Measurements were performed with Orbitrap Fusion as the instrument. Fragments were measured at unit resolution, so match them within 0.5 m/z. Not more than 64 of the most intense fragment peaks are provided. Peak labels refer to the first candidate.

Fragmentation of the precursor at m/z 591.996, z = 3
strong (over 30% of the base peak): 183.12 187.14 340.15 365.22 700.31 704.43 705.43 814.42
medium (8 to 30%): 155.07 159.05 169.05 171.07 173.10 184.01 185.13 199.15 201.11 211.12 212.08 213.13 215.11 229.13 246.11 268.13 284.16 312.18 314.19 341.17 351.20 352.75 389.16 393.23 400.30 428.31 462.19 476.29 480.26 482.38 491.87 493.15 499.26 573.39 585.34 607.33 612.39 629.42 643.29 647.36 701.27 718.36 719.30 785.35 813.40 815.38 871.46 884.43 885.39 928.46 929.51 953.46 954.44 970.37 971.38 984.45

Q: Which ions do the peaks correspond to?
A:
| m/z | ion |
|---|---|
| 155.07 | y1 +K(+8.01) |
| 268.13 | y2 +L |
| 365.22 | y3 +P |
| 183.12 | y3++ |
| 493.15 | y4 +Q |
| 607.33 | y5 +N |
| 704.43 | y6 +P |
| 352.75 | y6++ |
| 480.26 | b5 |
| 643.29 | b6 +Y |
| 700.31 | b7 +G |
| 813.40 | b8 +I |
| 884.43 | b9 +A |
| 476.29 | y4-NH3 |
| 462.19 | b5-H2O |
| 953.46 | b10-H2O |
| 701.27 | b7 isotope |
| 954.44 | b10-H2O isotope |

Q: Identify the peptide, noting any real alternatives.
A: AAVHTYGIASVPNQPLK(+8.01) (prob. 99%)

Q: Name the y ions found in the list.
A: y1, y2, y3, y4, y5 and y6.

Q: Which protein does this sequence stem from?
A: Probable ATP-dependent RNA helicase DDX20 (DDX20, Q9UHI6), residues 457 to 473.